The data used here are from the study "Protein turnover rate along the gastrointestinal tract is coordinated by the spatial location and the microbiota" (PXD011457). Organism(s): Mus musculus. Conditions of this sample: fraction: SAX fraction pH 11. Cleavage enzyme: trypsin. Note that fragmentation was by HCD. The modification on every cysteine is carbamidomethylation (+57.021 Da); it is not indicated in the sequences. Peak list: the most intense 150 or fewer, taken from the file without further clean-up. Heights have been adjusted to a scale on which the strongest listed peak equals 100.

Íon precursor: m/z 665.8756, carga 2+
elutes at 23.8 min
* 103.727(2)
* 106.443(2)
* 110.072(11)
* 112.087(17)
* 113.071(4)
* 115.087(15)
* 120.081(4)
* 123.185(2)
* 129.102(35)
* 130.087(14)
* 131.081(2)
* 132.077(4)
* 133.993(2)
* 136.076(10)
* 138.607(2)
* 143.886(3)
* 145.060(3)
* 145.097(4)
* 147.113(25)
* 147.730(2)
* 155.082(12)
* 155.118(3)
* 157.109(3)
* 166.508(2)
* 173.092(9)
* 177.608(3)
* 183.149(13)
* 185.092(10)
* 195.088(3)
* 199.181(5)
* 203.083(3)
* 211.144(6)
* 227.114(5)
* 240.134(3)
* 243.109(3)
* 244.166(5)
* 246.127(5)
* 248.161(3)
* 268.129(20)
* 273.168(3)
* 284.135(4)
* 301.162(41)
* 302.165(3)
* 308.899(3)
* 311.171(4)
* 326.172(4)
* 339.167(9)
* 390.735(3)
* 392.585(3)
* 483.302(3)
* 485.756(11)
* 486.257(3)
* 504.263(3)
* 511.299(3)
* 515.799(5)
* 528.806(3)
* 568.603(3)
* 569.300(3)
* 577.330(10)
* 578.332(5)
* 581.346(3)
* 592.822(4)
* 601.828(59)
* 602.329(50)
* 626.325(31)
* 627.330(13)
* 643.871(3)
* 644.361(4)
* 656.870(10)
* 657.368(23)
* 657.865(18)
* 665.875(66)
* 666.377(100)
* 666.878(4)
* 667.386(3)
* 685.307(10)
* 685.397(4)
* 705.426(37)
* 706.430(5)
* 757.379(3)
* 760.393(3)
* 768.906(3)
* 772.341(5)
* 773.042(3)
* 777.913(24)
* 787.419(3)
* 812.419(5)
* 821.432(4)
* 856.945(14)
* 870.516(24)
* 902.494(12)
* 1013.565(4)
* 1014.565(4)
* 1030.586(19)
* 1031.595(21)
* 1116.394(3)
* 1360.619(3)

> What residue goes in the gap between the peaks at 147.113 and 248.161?
Between the peaks lies a gap of 101.048, matching threonine (T), for which the residue mass is 101.048.

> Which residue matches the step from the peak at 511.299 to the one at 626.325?
The step is 115.026; aspartate (D) has residue mass 115.027 and matches it.

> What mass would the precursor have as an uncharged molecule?
1329.737 Da, i.e. (m/z − 1.00728) × 2.

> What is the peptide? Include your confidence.
GSRPIDTSRLTK (prob. 99%)

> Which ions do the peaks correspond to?
147.113  y1
248.161  y2
705.426  y6
1030.586  y9
515.799  y9(2+)
145.060  b2
301.162  b3
511.299  b5
626.325  b6
485.756  b9(2+)
592.822  b11(2+)
129.102  y1-H2O
130.087  y1-NH3
1013.565  y9-NH3
284.135  b3-NH3
273.168  a3
483.302  a5
656.870  precursor-H2O(2+)
657.368  precursor-NH3(2+)
665.875  precursor(2+)
326.172  int(PID)
112.087  imm. R-NH3
302.165  b3+i
486.257  b9(2+)+i
627.330  b6+i
657.865  precursor-NH3(2+)+i
666.377  precursor(2+)+i
666.878  precursor(2+)+2i
706.430  y6+i
1014.565  y9-NH3+i
1031.595  y9+i

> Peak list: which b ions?
b2, b3, b5, b6, b9 and b11.

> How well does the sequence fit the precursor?
Using the theoretical m/z of 665.8755, one obtains an error of +0.1 ppm.

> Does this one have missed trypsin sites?
Missed cleavages: 1; C-terminal to R9.